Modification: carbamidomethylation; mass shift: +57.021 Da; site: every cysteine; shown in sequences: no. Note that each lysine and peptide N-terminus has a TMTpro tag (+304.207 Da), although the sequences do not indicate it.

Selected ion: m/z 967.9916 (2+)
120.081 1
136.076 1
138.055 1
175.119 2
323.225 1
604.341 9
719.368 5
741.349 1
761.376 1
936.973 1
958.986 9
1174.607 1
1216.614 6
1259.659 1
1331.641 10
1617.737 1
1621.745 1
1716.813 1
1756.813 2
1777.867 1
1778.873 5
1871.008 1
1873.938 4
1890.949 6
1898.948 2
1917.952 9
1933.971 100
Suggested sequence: FASEIAGVDDLGTTGR plus a sodium ion in place of a proton (+21.982 Da), site not determined
Estimated probability: 0.40
Competing matches: something unlisted (prob. 0.60)
Measured neutral mass: 1933.969 Da
Fragment matches: 1331.641 -> b10; 958.986 -> precursor-H2O^2; 604.341 -> y6; 1216.614 -> b9; 719.368 -> y7; 175.119 -> y1; 1174.607 -> y12; 120.081 -> Imm-F; 761.376 -> b4

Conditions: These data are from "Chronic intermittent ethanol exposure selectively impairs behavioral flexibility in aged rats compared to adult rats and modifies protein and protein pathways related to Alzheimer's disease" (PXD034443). The sample originates from Rattus norvegicus. Conditions of this sample: material: hippocampus; time: aged (70 weeks old at start); tmt mix: ethanol gavage and water gavage rats; fraction: 20. Cleavage enzyme: trypsin. The instrument used was Q Exactive HF.